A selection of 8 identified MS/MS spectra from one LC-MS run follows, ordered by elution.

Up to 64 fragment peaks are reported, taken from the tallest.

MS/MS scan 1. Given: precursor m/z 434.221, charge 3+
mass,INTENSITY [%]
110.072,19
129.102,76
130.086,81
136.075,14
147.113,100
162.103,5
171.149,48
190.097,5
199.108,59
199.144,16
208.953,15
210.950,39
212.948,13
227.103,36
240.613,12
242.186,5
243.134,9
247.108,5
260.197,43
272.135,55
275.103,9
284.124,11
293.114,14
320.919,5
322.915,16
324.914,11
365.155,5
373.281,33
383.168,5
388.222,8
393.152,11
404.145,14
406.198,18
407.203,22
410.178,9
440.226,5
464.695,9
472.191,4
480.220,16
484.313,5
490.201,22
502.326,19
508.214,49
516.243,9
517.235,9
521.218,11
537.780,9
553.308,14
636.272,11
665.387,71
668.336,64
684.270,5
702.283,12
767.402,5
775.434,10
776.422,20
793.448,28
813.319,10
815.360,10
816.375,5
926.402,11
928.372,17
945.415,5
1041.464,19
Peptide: PEGSHQYELLK
Certainty: 99%
PTMs: none
Annotation: Imm-H = 110.072; y_1-H2O = 129.102; y_1-NH3 = 130.086; Imm-Y = 136.075; y_1 = 147.113; a_2 = 199.108; b_2 = 227.103; y_2-H2O = 242.186; int. EL = 243.134; y_2 = 260.197; int. YE-H2O = 275.103; b_3 = 284.124; int. YE = 293.114; y_3 = 373.281; y_6-H2O(2+) = 388.222; int. YEL = 406.198; int. GSHQ = 410.178; b_8(2+) = 464.695; a_5 = 480.220; y_4-H2O = 484.313; b_5-H2O = 490.201; y_4 = 502.326; b_5 = 508.214; y_9(2+) = 537.780; b_6 = 636.272; y_5 = 665.387; y_6-H2O = 775.434; y_6-NH3 = 776.422; y_6 = 793.448; b_8 = 928.372; b_9 = 1041.464

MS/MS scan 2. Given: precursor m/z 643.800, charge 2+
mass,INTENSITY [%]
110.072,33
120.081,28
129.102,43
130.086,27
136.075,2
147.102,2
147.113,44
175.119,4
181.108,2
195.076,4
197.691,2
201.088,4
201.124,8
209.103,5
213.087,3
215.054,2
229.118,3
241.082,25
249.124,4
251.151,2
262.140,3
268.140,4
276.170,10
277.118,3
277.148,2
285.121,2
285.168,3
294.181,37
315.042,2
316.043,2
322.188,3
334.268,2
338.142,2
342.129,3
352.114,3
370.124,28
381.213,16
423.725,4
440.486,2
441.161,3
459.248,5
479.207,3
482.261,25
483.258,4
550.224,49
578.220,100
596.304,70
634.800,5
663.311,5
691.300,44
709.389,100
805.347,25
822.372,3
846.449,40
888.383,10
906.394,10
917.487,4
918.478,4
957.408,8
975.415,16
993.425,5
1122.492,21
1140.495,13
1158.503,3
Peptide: [-17.0265]-QEEAHLNTSFK
Certainty: 90%
PTMs: cyclisation to pyroglutamate on the N-terminus
Annotation: Imm-H = 110.072; Imm-F = 120.081; y_1-H2O = 129.102; y_1-NH3 = 130.086; y_1 = 147.113; int. AH-CO = 181.108; int. EA = 201.088; int. AH = 209.103; a_2 = 213.087; b_2 = 241.082; int. HL = 251.151; y_2-H2O = 276.170; y_2 = 294.181; int. AHL = 322.188; a_3 = 342.129; b_3-H2O = 352.114; b_3 = 370.124; y_3 = 381.213; y_7(2+) = 423.725; b_4 = 441.161; y_8(2+) = 459.248; y_4 = 482.261; a_5 = 550.224; b_5 = 578.220; y_5 = 596.304; p-H2O(2+) = 634.800; a_6 = 663.311; b_6 = 691.300; y_6 = 709.389; b_7 = 805.347; y_7 = 846.449; b_8-H2O = 888.383; b_8 = 906.394; y_8 = 917.487; b_9-H2O = 975.415; b_9 = 993.425; b_10-H2O = 1122.492; b_10 = 1140.495

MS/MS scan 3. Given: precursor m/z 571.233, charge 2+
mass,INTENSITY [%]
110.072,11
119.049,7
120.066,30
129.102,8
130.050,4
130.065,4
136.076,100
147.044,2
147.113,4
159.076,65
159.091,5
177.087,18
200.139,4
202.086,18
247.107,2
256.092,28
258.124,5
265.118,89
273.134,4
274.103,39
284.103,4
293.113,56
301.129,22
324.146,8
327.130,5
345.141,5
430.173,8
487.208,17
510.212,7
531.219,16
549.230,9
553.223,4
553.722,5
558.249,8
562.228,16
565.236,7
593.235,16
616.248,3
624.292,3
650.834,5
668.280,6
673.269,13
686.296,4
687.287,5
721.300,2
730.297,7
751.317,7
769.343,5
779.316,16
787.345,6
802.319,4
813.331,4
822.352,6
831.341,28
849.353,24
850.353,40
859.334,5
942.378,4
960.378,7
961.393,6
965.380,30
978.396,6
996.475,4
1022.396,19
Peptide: YEYHWADGT
Certainty: 99%
PTMs: none
Annotation: Imm-H = 110.072; y_1 = 120.066; Imm-Y = 136.076; y_2-H2O = 159.076; Imm-W = 159.091; y_2 = 177.087; int. WA = 258.124; a_2 = 265.118; int. YH-CO = 273.134; y_3-H2O = 274.103; b_2 = 293.113; int. YH = 301.129; int. HW = 324.146; y_4-H2O = 345.141; int. EYH = 430.173; int. YHW = 487.208; int. HWAD = 510.212; y_5-H2O = 531.219; y_5 = 549.230; int. YHWA = 558.249; p-H2O(2+) = 562.228; b_4 = 593.235; int. EYHW = 616.248; y_6-H2O = 668.280; y_6 = 686.296; a_5 = 751.317; b_5 = 779.316; a_6 = 822.352; y_7-H2O = 831.341; y_7 = 849.353; b_6 = 850.353; y_8-H2O = 960.378; b_7 = 965.380; y_8 = 978.396; b_8 = 1022.396

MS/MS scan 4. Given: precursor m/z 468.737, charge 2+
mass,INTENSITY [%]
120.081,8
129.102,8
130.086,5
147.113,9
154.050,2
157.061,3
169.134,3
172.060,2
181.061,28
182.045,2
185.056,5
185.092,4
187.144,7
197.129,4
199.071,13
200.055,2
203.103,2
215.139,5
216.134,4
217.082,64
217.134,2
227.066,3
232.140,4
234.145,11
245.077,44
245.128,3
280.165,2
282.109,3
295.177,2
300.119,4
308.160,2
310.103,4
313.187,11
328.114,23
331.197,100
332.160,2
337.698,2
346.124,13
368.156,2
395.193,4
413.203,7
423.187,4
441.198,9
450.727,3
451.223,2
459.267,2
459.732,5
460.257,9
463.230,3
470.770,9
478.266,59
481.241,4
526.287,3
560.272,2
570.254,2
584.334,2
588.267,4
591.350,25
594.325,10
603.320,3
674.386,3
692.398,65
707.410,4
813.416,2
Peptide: DETLFPSK
Certainty: 99%
PTMs: none
Annotation: Imm-F = 120.081; y_1-H2O = 129.102; y_1-NH3 = 130.086; y_1 = 147.113; int. PS = 185.092; int. TL-CO = 187.144; int. TL-H2O = 197.129; int. TL = 215.139; y_2-H2O = 216.134; a_2 = 217.082; int. FP-CO = 217.134; b_2-H2O = 227.066; y_2 = 234.145; b_2 = 245.077; int. FP = 245.128; y_3-H2O = 313.187; b_3-H2O = 328.114; y_3 = 331.197; int. FPS = 332.160; y_6-H2O(2+) = 337.698; b_3 = 346.124; b_4-H2O = 441.198; p-H2O(2+) = 459.732; y_4-H2O = 460.257; y_4 = 478.266; b_5-H2O = 588.267; y_5 = 591.350; y_6-H2O = 674.386; y_6 = 692.398

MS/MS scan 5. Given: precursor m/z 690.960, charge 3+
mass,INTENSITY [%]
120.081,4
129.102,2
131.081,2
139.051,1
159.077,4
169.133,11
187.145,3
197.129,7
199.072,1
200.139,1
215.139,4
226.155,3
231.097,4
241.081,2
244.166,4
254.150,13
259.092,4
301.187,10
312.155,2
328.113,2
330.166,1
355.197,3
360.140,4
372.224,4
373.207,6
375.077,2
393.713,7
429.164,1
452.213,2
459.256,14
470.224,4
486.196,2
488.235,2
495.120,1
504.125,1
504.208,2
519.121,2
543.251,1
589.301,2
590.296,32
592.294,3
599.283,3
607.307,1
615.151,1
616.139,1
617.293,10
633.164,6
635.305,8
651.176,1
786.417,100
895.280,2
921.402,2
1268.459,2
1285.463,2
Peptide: [+42.0106]-ITDFC[+57.0215]TEESC[+57.0215]PVMSAGPK
Certainty: 90%
PTMs: acetylation on the N-terminus, carbamidomethylation on C5 and carbamidomethylation on C10
Protein match: MOB kinase activator 1B (MOB1B, Q7L9L4)
Annotation: Imm-F = 120.081; y_1-H2O = 129.102; int. SA-CO = 131.081; int. SA = 159.077; int. PV-CO = 169.133; int. PV = 197.129; y_2-H2O = 226.155; int. TE = 231.097; int. EE-H2O = 241.081; y_2 = 244.166; int. EE = 259.092; y_3 = 301.187; y_4-NH3 = 355.197; int. TEE = 360.140; y_4 = 372.224; y_8(2+) = 393.713; y_5 = 459.256; y_6 = 590.296; y_8 = 786.417; b_10 = 1285.463

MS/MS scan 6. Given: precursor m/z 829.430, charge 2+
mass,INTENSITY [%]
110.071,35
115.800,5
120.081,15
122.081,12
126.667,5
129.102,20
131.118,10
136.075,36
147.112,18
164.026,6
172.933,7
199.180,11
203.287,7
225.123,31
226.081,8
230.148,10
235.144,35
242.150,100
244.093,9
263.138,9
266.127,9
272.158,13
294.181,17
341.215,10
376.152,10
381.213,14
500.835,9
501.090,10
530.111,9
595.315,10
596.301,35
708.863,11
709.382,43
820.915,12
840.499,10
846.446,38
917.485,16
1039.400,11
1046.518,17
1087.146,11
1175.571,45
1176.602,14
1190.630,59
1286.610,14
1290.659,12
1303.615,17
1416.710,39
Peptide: IQLQEEAHLNTSFK
Certainty: 99%
PTMs: none
Protein match: MOB kinase activator 1B (MOB1B, Q7L9L4)
Annotation: Imm-H = 110.071; Imm-F = 120.081; y_1-H2O = 129.102; y_1 = 147.112; b_2-NH3 = 225.123; b_2 = 242.150; y_2 = 294.181; y_3 = 381.213; b_5-NH3 = 595.315; y_5 = 596.301; y_12(2+) = 708.863; y_6 = 709.382; p-NH3(2+) = 820.915; y_7 = 846.446; y_8 = 917.485; y_9 = 1046.518; y_10 = 1175.571; b_10 = 1176.602; y_11-NH3 = 1286.610; y_11 = 1303.615; y_12 = 1416.710

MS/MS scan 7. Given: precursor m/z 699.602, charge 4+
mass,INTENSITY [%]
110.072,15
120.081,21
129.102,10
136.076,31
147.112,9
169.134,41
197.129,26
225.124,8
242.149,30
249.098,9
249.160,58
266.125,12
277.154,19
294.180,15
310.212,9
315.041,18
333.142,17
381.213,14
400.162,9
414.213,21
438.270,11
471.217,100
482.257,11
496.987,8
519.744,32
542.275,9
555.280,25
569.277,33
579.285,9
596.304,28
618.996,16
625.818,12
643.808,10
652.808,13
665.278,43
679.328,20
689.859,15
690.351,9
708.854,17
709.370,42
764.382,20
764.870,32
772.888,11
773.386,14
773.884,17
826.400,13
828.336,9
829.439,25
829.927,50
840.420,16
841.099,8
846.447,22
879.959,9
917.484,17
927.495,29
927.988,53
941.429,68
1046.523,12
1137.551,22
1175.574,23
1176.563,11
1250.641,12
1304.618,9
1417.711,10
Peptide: IYHQHFDPVIQLQ[+0.9840]EEAHLNTSFK
Certainty: 95%
PTMs: deamidation on Q13
Protein match: MOB kinase activator 1B (MOB1B, Q7L9L4)
Annotation: Imm-H = 110.072; Imm-F = 120.081; y_1-H2O = 129.102; Imm-Y = 136.076; y_1 = 147.112; int. PV-CO = 169.134; int. PV = 197.129; int. IQ = 242.149; a_2 = 249.160; int. HQ = 266.125; b_2 = 277.154; y_2 = 294.180; int. PVI = 310.212; y_3 = 381.213; int. HFD = 400.162; b_3 = 414.213; int. PVIQ = 438.270; b_7(2+) = 471.217; y_4 = 482.257; b_8(2+) = 519.744; b_4 = 542.275; b_9(2+) = 569.277; y_5-NH3 = 579.285; y_5 = 596.304; y_16(3+) = 618.996; b_10(2+) = 625.818; y_11-H2O(2+) = 643.808; y_11(2+) = 652.808; b_5 = 679.328; b_11(2+) = 689.859; y_13-H2O(2+) = 764.382; y_13-NH3(2+) = 764.870; y_13(2+) = 773.386; y_13(2+) isotope = 773.884; b_6 = 826.400; y_14(2+) = 829.927; y_21(3+) = 840.420; y_7 = 846.447; y_8 = 917.484; y_16(2+) = 927.988; b_7 = 941.429; y_9 = 1046.523; b_9 = 1137.551; y_10 = 1175.574; b_10 = 1250.641; y_11 = 1304.618; y_12 = 1417.711

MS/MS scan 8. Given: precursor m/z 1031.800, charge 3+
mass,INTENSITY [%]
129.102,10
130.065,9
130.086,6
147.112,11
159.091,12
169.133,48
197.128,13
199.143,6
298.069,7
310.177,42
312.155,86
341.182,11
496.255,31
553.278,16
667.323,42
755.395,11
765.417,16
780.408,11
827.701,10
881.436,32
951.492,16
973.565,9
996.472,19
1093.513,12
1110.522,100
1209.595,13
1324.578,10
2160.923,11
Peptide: PVDPDKLWSDDNEEENVNDTLNGWYK selected as M+1
Certainty: 90%
PTMs: none
Protein match: Serine/threonine-protein kinase LATS1 (LATS1, O95835)
Annotation: y_1-H2O = 129.102; y_1-NH3 = 130.086; y_1 = 147.112; Imm-W = 159.091; a_2 = 169.133; b_2 = 197.128; y_2 = 310.177; b_3 = 312.155; int. PDK = 341.182; y_3 = 496.255; y_4 = 553.278; y_5 = 667.323; b_7 = 765.417; y_6 = 780.408; y_7 = 881.436; b_8 = 951.492; y_8 = 996.472; y_9-NH3 = 1093.513; y_9 = 1110.522; y_10 = 1209.595

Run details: Species sampled: Homo sapiens. Method used for fragmentation: HCD.